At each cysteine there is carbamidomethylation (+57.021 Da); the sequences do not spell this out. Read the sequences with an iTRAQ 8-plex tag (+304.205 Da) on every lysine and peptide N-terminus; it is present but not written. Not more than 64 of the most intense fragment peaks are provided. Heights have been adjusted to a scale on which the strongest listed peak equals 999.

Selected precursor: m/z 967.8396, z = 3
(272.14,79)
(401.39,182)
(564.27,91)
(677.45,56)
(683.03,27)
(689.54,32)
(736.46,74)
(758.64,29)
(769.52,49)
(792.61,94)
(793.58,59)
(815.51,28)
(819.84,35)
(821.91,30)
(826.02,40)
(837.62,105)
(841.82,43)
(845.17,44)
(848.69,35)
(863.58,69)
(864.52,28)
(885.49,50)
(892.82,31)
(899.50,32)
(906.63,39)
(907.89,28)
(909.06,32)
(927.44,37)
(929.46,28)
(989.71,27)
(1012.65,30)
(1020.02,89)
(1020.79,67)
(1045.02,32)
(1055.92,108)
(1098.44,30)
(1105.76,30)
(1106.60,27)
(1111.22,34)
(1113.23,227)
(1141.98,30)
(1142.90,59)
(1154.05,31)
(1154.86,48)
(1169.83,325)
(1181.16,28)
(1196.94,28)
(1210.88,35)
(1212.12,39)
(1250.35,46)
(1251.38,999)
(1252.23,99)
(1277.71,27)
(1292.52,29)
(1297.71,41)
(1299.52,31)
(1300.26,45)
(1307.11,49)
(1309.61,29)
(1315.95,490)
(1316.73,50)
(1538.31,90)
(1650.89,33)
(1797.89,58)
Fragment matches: y2 at 272.14, y3 at 401.39, y4 at 564.27, y5 at 677.45, y6 at 792.61, y7 at 863.58, y11^2+ at 683.03, b4 at 736.46, b5 at 837.62, b9 at 1309.61, b11^2+ at 769.52, b12 at 1650.89, b12^2+ at 826.02, b13 at 1797.89, b13^2+ at 899.50, b15^2+ at 1020.02, b16^2+ at 1055.92, b17^2+ at 1113.23, b18^2+ at 1169.83, b19^2+ at 1251.38, b20^2+ at 1315.95, a6 at 906.63, y6 isotope at 793.58, y7 isotope at 864.52
Rank 1: FGQVTPM(ox)EVDILFQLADLYEPR (0.99)
Formula: C126[13C]7H205N30[15N]O39S; Error: +1.1 ppm; Intensity explained: 68%; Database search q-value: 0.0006; Protein: Electrogenic aspartate/glutamate antiporter SLC25A13, mitochondrial (Slc25a13, F1LZW6); Precursor neutral mass: 2900.497 Da; Order taken from the database: F1-V4, P6-V9, D10-I11, Q14-L15, P21-R22

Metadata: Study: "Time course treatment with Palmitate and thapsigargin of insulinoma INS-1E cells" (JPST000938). The sample analysed here came from Rattus rattus. Experimental condition: material: INS-1E insulinoma cells; strain: INS-1E. Proteins were proteolysed with trypsin. The instrument in this experiment was LTQ Orbitrap Velos; ions were fragmented by CID. Fragment tolerance: 0.5 m/z.